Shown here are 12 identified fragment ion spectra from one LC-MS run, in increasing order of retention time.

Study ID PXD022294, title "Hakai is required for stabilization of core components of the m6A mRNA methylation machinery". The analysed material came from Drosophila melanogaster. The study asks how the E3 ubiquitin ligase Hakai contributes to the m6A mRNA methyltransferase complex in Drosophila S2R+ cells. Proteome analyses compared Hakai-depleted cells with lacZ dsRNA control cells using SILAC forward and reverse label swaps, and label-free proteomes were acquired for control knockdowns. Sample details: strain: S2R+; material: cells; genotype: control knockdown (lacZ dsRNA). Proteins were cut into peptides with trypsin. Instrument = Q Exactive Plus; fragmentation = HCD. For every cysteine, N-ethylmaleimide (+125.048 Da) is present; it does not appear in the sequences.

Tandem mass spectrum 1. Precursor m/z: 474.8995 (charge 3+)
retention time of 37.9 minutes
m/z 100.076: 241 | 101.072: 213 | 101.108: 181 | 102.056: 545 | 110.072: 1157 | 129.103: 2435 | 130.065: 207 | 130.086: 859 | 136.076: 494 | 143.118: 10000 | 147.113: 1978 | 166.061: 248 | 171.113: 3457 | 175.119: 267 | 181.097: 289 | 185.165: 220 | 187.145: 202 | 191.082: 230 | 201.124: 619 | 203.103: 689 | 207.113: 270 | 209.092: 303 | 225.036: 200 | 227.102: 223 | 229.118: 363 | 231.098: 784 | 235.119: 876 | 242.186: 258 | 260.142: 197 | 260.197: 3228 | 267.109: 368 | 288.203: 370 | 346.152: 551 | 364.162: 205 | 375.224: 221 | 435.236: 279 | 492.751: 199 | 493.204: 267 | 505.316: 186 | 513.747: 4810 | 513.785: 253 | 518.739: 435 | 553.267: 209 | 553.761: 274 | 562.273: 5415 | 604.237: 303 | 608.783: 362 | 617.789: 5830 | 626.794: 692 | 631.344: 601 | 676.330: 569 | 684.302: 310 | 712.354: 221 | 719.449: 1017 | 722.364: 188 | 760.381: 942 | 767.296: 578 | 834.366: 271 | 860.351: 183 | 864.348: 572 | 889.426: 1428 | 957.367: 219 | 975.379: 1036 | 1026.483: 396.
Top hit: AVEPHEEQQDLK, probability 0.99
Theoretical neutral mass: 1421.6787 Da
Precursor mass error: -1.4 ppm
Bonds covered: 10 of 11
Measured neutral mass: 1421.677 Da
Order taken from the database: none
Fragment ions: 101.072 (Imm-Q), 101.108 (Imm-K), 102.056 (Imm-E), 110.072 (Imm-H), 129.103 (y1-H2O), 130.086 (y1-NH3), 143.118 (a2), 147.113 (y1), 171.113 (b2), 201.124 (int(VE-CO)), 209.092 (int(EP-H2O)), 227.102 (int(EP)), 229.118 (int(VE)), 235.119 (int(PH)), 242.186 (y2-H2O), 260.197 (y2), 267.109 (int(HE)), 346.152 (int(EPH-H2O)), 364.162 (int(EPH)), 375.224 (y3), 493.204 (int(EPHE)), 513.747 (y8(2+)), 553.267 (y9-H2O(2+)), 553.761 (y9-NH3(2+)), 562.273 (y9(2+)), 617.789 (y10-H2O(2+)), 626.794 (y10(2+)), 631.344 (y5), 676.330 (y11(2+)), 760.381 (y6), 889.426 (y7), 1026.483 (y8)

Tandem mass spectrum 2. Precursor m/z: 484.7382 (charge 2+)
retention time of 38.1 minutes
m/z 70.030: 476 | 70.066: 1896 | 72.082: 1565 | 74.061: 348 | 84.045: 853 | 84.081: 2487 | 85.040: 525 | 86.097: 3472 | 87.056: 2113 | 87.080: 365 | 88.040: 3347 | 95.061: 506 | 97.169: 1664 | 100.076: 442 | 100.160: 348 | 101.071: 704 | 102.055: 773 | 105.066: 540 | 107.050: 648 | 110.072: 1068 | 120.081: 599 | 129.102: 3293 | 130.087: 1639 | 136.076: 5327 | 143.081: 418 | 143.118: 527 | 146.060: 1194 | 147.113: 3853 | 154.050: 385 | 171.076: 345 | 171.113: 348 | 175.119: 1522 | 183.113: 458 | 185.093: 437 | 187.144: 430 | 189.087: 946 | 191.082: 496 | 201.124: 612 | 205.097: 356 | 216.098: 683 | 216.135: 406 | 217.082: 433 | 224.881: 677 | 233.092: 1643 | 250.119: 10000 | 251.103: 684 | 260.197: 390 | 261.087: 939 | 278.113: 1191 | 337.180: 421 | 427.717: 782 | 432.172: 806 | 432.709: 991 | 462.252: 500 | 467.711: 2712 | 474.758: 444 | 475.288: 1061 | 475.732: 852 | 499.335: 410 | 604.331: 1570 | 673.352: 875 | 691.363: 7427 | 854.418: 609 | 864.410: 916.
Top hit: NYSETNIK, probability 0.99
Theoretical neutral mass: 967.4611 Da
Precursor mass error: +0.8 ppm
Bonds covered: 6 of 7
Measured neutral mass: 967.462 Da
Order taken from the database: T5-N6
Fragment ions: 74.061 (Imm-T), 84.045 (Imm-E-H2O), 84.081 (Imm-K-NH3), 86.097 (Imm-L/I), 87.056 (a1), 102.055 (Imm-E), 129.102 (y1-H2O), 130.087 (y1-NH3), 136.076 (Imm-Y), 147.113 (y1), 189.087 (int(SE-CO)), 216.098 (int(TN)), 217.082 (int(SE)), 233.092 (int(YS-H2O)), 250.119 (a2), 251.103 (int(YS)), 260.197 (y2), 261.087 (b2-NH3), 278.113 (b2), 337.180 (y6-H2O(2+)), 427.717 (y7(2+)), 432.172 (int(SETN)), 475.288 (y4), 475.732 (precursor-H2O(2+)), 604.331 (y5), 673.352 (y6-H2O), 691.363 (y6), 854.418 (y7)

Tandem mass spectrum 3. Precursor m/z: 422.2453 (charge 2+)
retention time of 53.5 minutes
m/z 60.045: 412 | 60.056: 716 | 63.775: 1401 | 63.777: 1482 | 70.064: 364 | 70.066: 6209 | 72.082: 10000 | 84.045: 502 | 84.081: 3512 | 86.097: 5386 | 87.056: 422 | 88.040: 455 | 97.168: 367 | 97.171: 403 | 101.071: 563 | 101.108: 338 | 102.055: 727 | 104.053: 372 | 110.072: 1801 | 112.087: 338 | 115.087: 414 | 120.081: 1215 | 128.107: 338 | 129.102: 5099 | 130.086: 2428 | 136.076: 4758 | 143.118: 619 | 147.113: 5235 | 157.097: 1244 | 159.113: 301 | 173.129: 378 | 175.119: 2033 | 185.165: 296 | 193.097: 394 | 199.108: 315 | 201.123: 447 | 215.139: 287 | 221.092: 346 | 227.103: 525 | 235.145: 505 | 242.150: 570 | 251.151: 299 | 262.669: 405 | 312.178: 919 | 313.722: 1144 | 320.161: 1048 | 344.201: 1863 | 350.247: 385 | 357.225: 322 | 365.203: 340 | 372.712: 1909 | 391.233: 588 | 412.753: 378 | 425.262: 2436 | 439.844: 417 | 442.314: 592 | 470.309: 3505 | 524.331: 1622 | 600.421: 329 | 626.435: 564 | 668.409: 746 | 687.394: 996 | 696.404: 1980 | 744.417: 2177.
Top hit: VGYVLHR, probability 0.99
Theoretical neutral mass: 842.4763 Da
Precursor mass error: -0.3 ppm
Bonds covered: 6 of 6
Measured neutral mass: 842.476 Da
Order taken from the database: none
Fragment ions: 72.082 (Imm-V), 86.097 (Imm-L/I), 110.072 (Imm-H), 112.087 (Imm-R-NH3), 129.102 (a2), 136.076 (Imm-Y), 157.097 (b2), 175.119 (y1), 193.097 (int(GY-CO)), 221.092 (int(GY)), 251.151 (int(LH)), 262.669 (y4(2+)), 312.178 (y2), 320.161 (b3), 344.201 (y5(2+)), 372.712 (y6(2+)), 425.262 (y3), 524.331 (y4), 687.394 (y5), 744.417 (y6)

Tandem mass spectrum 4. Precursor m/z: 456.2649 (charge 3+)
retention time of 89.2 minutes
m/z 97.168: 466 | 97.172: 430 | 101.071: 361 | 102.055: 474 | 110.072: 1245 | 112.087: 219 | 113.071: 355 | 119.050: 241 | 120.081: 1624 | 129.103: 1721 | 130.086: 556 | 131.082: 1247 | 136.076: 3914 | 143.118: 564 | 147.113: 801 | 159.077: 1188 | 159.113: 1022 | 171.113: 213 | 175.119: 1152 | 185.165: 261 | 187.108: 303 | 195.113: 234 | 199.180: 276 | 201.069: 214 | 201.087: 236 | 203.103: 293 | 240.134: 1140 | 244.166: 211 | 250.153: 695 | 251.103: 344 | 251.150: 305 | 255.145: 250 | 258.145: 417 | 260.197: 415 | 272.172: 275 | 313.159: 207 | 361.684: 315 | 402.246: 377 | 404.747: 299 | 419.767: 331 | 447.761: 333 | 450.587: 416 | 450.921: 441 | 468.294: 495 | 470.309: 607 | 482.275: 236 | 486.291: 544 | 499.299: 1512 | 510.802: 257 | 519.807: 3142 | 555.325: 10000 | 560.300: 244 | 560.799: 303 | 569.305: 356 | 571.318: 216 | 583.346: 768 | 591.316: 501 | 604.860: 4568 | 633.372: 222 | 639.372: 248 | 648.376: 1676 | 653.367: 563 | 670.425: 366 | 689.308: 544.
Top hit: ASVAEAITRPVPR, probability 0.99
Theoretical neutral mass: 1365.7728 Da
Precursor mass error: +0.0 ppm
Bonds covered: 8 of 12
Measured neutral mass: 1365.773 Da
Order taken from the database: E5-A6, I7-R9, P10-V11
Fragment ions: 102.055 (Imm-E), 112.087 (Imm-R-NH3), 131.082 (a2), 143.118 (int(VA-CO)), 159.077 (b2), 159.113 (int(SV-CO)), 171.113 (int(VA)), 175.119 (y1), 187.108 (int(SV)), 201.087 (int(AE)), 240.134 (b3-H2O), 255.145 (y2-NH3), 258.145 (b3), 272.172 (y2), 419.767 (y7(2+)), 450.587 (precursor-NH3(3+)), 450.921 (precursor-NH3(3+) iso1), 468.294 (y4), 510.802 (y9-H2O(2+)), 519.807 (y9(2+)), 555.325 (y10(2+)), 604.860 (y11(2+)), 639.372 (y12-H2O(2+)), 648.376 (y12(2+))

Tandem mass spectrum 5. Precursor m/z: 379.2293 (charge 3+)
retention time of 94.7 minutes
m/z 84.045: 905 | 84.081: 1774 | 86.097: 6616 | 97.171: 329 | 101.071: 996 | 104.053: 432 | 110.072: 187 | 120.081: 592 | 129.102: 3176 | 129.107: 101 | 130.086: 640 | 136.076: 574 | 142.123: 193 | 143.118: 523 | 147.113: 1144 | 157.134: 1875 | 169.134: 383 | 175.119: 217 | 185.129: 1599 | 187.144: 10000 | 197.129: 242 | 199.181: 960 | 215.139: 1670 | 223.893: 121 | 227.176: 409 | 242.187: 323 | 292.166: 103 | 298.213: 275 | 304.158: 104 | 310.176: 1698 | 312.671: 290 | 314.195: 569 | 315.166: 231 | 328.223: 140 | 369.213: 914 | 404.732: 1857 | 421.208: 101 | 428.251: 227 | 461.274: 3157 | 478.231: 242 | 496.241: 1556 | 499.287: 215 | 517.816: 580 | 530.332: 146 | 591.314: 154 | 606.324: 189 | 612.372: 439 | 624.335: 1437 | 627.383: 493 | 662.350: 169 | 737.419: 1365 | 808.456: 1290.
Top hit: TLLALKGEYK, probability 0.99
Theoretical neutral mass: 1134.6649 Da
Precursor mass error: +1.1 ppm
Bonds covered: 8 of 9
Measured neutral mass: 1134.666 Da
Order taken from the database: G7-E8
Fragment ions: 84.045 (Imm-E-H2O), 84.081 (Imm-K-NH3), 86.097 (Imm-L/I), 129.102 (y1-H2O), 130.086 (y1-NH3), 136.076 (Imm-Y), 147.113 (y1), 157.134 (int(LA-CO)), 185.129 (int(LA)), 187.144 (a2), 197.129 (b2-H2O), 199.181 (int(LL-CO)), 215.139 (b2), 227.176 (int(LL)), 242.187 (int(LK)), 292.166 (y2-H2O), 298.213 (int(LLA)), 304.158 (y5-NH3(2+)), 310.176 (y2), 312.671 (y5(2+)), 315.166 (int(KGE)), 328.223 (b3), 369.213 (y6(2+)), 404.732 (y7(2+)), 421.208 (y3-H2O), 428.251 (int(LKGE)), 461.274 (y8(2+)), 478.231 (y4-H2O), 496.241 (y4), 517.816 (y9(2+)), 606.324 (y5-H2O), 624.335 (y5), 737.419 (y6), 808.456 (y7)

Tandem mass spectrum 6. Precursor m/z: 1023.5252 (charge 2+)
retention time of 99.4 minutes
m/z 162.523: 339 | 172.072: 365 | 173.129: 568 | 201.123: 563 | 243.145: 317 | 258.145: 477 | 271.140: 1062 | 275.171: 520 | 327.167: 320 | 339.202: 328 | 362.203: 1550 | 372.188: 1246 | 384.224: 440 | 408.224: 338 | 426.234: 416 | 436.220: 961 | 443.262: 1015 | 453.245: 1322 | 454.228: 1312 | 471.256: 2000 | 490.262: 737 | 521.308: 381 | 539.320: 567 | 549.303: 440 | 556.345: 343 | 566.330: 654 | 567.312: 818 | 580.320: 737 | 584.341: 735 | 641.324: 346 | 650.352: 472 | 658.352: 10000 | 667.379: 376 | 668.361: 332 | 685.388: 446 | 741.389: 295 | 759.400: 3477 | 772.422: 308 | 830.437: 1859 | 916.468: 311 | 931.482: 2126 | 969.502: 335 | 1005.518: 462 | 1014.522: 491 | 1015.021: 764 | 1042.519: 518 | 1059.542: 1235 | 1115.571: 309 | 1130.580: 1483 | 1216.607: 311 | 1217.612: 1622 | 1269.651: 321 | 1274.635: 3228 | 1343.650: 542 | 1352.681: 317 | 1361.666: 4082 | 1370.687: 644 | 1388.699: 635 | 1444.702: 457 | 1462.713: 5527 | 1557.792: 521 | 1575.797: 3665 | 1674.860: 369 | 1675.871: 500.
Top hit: SIGNVLTSGSAQTATPAQSQK, probability 0.99
Theoretical neutral mass: 2045.0389 Da
Precursor mass error: -1.5 ppm
Bonds covered: 17 of 20
Measured neutral mass: 2045.036 Da
Order taken from the database: S1-I2, P16-A17, Q20-K21
Fragment ions: 172.072 (int(GN)), 173.129 (a2), 201.123 (b2), 258.145 (b3), 271.140 (int(GNV)), 275.171 (y2), 362.203 (y3), 372.188 (b4), 384.224 (int(IGNV)), 443.262 (a5), 453.245 (b5-H2O), 454.228 (b5-NH3), 471.256 (b5), 490.262 (y4), 556.345 (a6), 566.330 (b6-H2O), 567.312 (b6-NH3), 584.341 (b6), 641.324 (y6-NH3), 658.352 (y6), 667.379 (b7-H2O), 668.361 (b7-NH3), 685.388 (b7), 741.389 (y7-H2O), 759.400 (y7), 772.422 (b8), 830.437 (y8), 916.468 (b10), 931.482 (y9), 969.502 (b11-H2O), 1014.522 (precursor-H2O(2+)), 1015.021 (precursor-NH3(2+)), 1042.519 (y10-NH3), 1059.542 (y10), 1115.571 (b12), 1130.580 (y11), 1216.607 (b13), 1217.612 (y12), 1269.651 (b14-H2O), 1274.635 (y13), 1343.650 (y14-H2O), 1361.666 (y14), 1370.687 (b15-H2O), 1388.699 (b15), 1444.702 (y15-H2O), 1462.713 (y15), 1557.792 (y16-H2O), 1575.797 (y16), 1674.860 (y17), 1675.871 (y17 iso1)

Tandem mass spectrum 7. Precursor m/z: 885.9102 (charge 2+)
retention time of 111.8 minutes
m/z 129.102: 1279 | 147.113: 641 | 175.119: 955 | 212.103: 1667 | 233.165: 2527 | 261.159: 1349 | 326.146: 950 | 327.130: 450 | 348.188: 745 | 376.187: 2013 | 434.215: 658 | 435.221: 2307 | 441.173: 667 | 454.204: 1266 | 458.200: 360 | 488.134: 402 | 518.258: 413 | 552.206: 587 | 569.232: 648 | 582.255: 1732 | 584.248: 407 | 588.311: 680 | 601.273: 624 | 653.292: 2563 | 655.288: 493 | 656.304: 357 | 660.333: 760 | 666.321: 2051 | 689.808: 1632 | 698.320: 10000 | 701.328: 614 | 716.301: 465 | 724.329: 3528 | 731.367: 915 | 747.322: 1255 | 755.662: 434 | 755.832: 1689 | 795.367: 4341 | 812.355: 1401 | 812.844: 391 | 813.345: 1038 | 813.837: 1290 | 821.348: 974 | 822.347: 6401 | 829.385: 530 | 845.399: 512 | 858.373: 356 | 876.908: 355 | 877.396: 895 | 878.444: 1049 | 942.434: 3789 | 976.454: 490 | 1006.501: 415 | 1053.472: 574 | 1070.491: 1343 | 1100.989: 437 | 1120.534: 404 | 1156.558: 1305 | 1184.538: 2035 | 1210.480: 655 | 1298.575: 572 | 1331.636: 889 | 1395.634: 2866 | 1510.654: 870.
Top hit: LFDPNNQFAAAM(ox)SSNK, probability 0.99
Theoretical neutral mass: 1769.8043 Da
Precursor mass error: +0.9 ppm
Bonds covered: 14 of 15
Measured neutral mass: 1769.806 Da
Order taken from the database: L1-F2
Fragment ions: 129.102 (y1-H2O), 147.113 (y1), 212.103 (int(PN)), 233.165 (a2), 261.159 (b2), 326.146 (int(PNN)), 327.130 (int(DPN)), 348.188 (y3), 376.187 (b3), 435.221 (y4), 441.173 (int(DPNN)), 454.204 (int(PNNQ)), 518.258 (y5-CH4SO), 582.255 (y5), 601.273 (int(PNNQF)), 653.292 (y6), 660.333 (y7-CH4SO), 666.321 (y13-CH4SO(2+)), 689.808 (y13-NH3(2+)), 698.320 (y13(2+)), 701.328 (b6), 724.329 (y7), 731.367 (y8-CH4SO), 747.322 (y14-NH3(2+)), 755.832 (y14(2+)), 795.367 (y8), 812.355 (b7-NH3), 829.385 (b7), 876.908 (precursor-H2O(2+)), 877.396 (precursor-NH3(2+)), 942.434 (y9), 976.454 (b8), 1006.501 (y10-CH4SO), 1053.472 (y10-NH3), 1070.491 (y10), 1120.534 (y11-CH4SO), 1184.538 (y11), 1298.575 (y12), 1331.636 (y13-CH4SO), 1395.634 (y13), 1510.654 (b14)

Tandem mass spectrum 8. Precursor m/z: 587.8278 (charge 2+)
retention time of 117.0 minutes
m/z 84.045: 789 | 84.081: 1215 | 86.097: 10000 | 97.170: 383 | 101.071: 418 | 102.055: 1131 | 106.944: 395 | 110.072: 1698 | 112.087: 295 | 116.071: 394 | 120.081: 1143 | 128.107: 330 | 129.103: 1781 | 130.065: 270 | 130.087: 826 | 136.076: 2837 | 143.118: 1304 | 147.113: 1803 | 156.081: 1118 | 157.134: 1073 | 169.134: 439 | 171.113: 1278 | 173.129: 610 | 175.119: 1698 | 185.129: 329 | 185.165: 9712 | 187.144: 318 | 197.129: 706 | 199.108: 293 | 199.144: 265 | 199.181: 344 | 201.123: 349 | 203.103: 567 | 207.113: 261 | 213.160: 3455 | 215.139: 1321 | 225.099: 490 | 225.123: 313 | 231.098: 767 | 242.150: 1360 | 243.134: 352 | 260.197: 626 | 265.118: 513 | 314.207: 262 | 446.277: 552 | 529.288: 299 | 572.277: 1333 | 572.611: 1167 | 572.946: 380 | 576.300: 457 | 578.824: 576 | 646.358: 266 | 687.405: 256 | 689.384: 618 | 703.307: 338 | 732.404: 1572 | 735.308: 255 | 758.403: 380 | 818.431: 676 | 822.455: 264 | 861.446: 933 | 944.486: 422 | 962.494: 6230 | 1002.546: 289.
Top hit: VITETNAWLK, probability 0.99
Theoretical neutral mass: 1173.6394 Da
Precursor mass error: +1.4 ppm
Bonds covered: 6 of 9
Measured neutral mass: 1173.641 Da
Order taken from the database: V1-I2, T5-A7
Fragment ions: 84.045 (Imm-E-H2O), 84.081 (Imm-K-NH3), 86.097 (Imm-L/I), 102.055 (Imm-E), 129.103 (y1-H2O), 130.087 (y1-NH3), 147.113 (y1), 185.165 (a2), 187.144 (int(IT-CO)), 197.129 (int(IT-H2O)), 203.103 (int(TE-CO)), 213.160 (b2), 215.139 (int(IT)), 231.098 (int(TE)), 260.197 (y2), 314.207 (b3), 446.277 (y3), 529.288 (y9-H2O(2+)), 578.824 (precursor-H2O(2+)), 732.404 (y6), 861.446 (y7), 944.486 (y8-H2O), 962.494 (y8)

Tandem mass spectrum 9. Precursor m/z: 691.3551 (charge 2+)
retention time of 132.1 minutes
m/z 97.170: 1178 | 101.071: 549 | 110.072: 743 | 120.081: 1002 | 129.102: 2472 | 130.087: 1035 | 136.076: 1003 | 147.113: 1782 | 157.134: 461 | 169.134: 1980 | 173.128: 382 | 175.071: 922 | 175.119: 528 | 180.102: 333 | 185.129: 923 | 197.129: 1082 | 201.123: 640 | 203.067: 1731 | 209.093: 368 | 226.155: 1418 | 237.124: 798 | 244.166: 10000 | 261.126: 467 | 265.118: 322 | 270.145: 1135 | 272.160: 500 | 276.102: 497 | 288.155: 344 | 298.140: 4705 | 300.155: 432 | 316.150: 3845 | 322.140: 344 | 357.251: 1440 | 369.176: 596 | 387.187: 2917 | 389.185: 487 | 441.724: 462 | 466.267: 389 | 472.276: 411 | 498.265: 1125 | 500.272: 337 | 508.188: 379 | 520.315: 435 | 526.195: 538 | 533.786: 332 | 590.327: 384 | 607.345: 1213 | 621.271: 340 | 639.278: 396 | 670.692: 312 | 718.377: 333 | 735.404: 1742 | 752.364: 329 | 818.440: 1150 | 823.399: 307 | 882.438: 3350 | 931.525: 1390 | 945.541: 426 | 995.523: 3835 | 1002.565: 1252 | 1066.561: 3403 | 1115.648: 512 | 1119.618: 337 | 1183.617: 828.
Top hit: DSLALM(ox)QSYLPK, probability 0.99
Theoretical neutral mass: 1380.6959 Da
Precursor mass error: -0.2 ppm
Bonds covered: 10 of 11
Measured neutral mass: 1380.696 Da
Order taken from the database: D1-S2
Fragment ions: 101.071 (Imm-Q), 129.102 (y1-H2O), 130.087 (y1-NH3), 136.076 (Imm-Y), 147.113 (y1), 157.134 (int(LA-CO)), 173.128 (int(SL-CO)), 175.071 (a2), 185.129 (int(LA)), 201.123 (int(SL)), 203.067 (b2), 226.155 (y2-H2O), 244.166 (y2), 261.126 (int(LM(ox))), 272.160 (int(SLA)), 276.102 (int(M(ox)Q)), 288.155 (a3), 298.140 (b3-H2O), 316.150 (b3), 357.251 (y3), 369.176 (b4-H2O), 387.187 (b4), 389.185 (int(LM(ox)Q)), 441.724 (y7(2+)), 466.267 (y8-CH4SO(2+)), 472.276 (a5), 498.265 (y8(2+)), 500.272 (b5), 520.315 (y4), 526.195 (int(M(ox)QSY)), 533.786 (y9(2+)), 590.327 (y10(2+)), 607.345 (y5), 718.377 (y6-NH3), 735.404 (y6), 818.440 (y7-CH4SO), 882.438 (y7), 931.525 (y8-CH4SO), 995.523 (y8), 1002.565 (y9-CH4SO), 1066.561 (y9), 1115.648 (y10-CH4SO)

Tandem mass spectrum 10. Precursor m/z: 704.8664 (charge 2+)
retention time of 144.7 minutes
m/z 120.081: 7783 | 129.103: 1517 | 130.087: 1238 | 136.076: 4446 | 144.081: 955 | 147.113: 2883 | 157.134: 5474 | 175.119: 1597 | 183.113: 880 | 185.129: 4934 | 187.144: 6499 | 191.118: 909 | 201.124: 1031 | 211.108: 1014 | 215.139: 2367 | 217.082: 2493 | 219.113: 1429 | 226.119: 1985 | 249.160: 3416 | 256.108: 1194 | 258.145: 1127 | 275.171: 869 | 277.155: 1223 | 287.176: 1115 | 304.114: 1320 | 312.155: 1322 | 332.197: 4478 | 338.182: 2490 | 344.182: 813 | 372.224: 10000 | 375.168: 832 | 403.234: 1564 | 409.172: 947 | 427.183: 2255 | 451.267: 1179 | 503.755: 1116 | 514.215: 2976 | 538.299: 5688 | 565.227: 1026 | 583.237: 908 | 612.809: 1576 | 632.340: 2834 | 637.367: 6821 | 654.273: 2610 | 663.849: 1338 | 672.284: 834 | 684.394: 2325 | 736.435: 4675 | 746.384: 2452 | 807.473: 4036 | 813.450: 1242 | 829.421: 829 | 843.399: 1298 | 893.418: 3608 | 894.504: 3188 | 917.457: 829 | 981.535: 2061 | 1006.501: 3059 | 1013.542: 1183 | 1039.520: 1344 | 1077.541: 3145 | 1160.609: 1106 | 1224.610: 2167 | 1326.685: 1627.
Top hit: ALFALM(ox)NPYPQK, probability 0.99
Theoretical neutral mass: 1407.7221 Da
Precursor mass error: -2.7 ppm
Bonds covered: 9 of 11
Measured neutral mass: 1407.718 Da
Order taken from the database: A1-L2, P8-Y9
Fragment ions: 120.081 (Imm-F), 129.103 (y1-H2O), 130.087 (y1-NH3), 136.076 (Imm-Y), 147.113 (y1), 157.134 (a2), 185.129 (b2), 191.118 (int(FA-CO)), 219.113 (int(FA)), 226.119 (int(PQ)), 258.145 (y2-NH3), 275.171 (y2), 332.197 (b3), 372.224 (y3), 375.168 (int(LM(ox)N)), 403.234 (b4), 503.755 (y8(2+)), 612.809 (y10(2+)), 632.340 (y5), 746.384 (y6), 829.421 (y7-CH4SO), 893.418 (y7), 1006.501 (y8), 1013.542 (y9-CH4SO), 1077.541 (y9), 1160.609 (y10-CH4SO), 1224.610 (y10)

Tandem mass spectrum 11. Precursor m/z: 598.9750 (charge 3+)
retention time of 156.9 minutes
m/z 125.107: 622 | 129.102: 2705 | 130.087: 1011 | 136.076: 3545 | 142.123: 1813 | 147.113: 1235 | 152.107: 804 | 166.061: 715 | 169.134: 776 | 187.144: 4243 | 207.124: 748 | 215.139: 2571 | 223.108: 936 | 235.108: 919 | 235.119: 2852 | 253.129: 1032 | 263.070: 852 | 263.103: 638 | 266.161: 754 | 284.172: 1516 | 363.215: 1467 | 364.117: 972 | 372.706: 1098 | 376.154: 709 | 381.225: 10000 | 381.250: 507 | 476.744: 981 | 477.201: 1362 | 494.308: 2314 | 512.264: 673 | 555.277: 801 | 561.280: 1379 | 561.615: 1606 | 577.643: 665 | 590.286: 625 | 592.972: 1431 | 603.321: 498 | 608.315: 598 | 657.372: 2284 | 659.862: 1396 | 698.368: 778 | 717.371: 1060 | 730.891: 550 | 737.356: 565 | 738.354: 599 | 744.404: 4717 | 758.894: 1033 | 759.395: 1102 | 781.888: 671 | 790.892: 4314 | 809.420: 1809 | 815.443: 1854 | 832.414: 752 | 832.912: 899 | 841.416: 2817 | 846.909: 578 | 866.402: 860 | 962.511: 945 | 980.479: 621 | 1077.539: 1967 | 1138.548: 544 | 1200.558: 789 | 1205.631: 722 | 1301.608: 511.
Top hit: LTM(ox)DLKDFASYLPHK, probability 0.99
Theoretical neutral mass: 1793.9022 Da
Precursor mass error: +0.5 ppm
Bonds covered: 14 of 14
Measured neutral mass: 1793.903 Da
Order taken from the database: none
Fragment ions: 129.102 (y1-H2O), 130.087 (y1-NH3), 136.076 (Imm-Y), 147.113 (y1), 187.144 (a2), 207.124 (int(PH-CO)), 215.139 (b2), 235.108 (int(DF-CO)), 235.119 (int(PH)), 263.070 (int(M(ox)D)), 263.103 (int(DF)), 266.161 (y2-H2O), 284.172 (y2), 363.215 (y3-H2O), 364.117 (int(TM(ox)D)), 372.706 (y6(2+)), 376.154 (int(M(ox)DL)), 381.225 (y3), 477.201 (b4), 494.308 (y4), 561.280 (y14(3+)), 561.615 (y14(3+) iso1), 577.643 (precursor-CH4SO(3+)), 590.286 (b5), 592.972 (precursor-H2O(3+)), 603.321 (y10(2+)), 657.372 (y5), 659.862 (y11(2+)), 717.371 (y12(2+)), 744.404 (y6), 758.894 (y13-CH4SO(2+)), 759.395 (y13-CH4SO(2+) iso1), 781.888 (y13-H2O(2+)), 790.892 (y13(2+)), 809.420 (y14-CH4SO(2+)), 815.443 (y7), 832.414 (y14-H2O(2+)), 832.912 (y14-H2O(2+) iso1), 841.416 (y14(2+)), 962.511 (y8), 980.479 (b8), 1077.539 (y9), 1138.548 (b10), 1205.631 (y10), 1301.608 (b11)

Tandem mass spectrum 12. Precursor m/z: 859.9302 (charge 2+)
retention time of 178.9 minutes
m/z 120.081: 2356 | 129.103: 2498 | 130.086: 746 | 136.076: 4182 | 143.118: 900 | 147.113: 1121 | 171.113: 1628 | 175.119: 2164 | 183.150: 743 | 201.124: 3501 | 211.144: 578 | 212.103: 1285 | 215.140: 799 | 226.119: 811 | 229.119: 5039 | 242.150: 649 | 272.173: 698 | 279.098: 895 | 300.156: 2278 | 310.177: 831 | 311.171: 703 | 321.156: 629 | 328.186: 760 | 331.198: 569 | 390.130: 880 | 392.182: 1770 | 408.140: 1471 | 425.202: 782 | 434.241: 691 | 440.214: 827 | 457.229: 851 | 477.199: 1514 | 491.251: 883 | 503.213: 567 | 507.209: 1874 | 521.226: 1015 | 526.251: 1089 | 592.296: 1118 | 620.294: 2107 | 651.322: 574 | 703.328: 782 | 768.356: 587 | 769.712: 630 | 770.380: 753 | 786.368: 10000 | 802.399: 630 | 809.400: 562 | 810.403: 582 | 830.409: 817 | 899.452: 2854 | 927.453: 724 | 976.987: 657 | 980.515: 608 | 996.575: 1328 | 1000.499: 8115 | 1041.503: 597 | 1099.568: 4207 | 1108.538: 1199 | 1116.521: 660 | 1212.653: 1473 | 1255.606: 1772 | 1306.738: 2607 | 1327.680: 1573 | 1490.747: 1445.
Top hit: VEYDLVTLPYTDYK, probability 0.99
Theoretical neutral mass: 1717.8451 Da
Precursor mass error: +0.5 ppm
Bonds covered: 12 of 13
Measured neutral mass: 1717.846 Da
Order taken from the database: P9-Y10
Fragment ions: 129.103 (y1-H2O), 130.086 (y1-NH3), 136.076 (Imm-Y), 147.113 (y1), 183.150 (int(LP-CO)), 201.124 (a2), 211.144 (int(LP)), 215.140 (int(TL)), 229.119 (b2), 279.098 (int(YD)), 310.177 (y2), 328.186 (int(DLV)), 390.130 (int(EYD-H2O)), 392.182 (b3), 408.140 (int(EYD)), 425.202 (y3), 477.199 (int(PYTD)), 491.251 (int(YDLV)), 507.209 (b4), 521.226 (int(EYDL)), 526.251 (y4), 592.296 (a5), 620.294 (b5), 768.356 (y6-H2O), 786.368 (y6), 802.399 (b7-H2O), 810.403 (y13(2+)), 899.452 (y7), 1000.499 (y8), 1099.568 (y9), 1212.653 (y10), 1327.680 (y11), 1490.747 (y12)
Likely also present: AVEIPNVPVEIQVPSK [z=2] - 171.113 (b2), 300.156 (b3), 331.198 (y3), 996.575 (y9), 1306.738 (y12)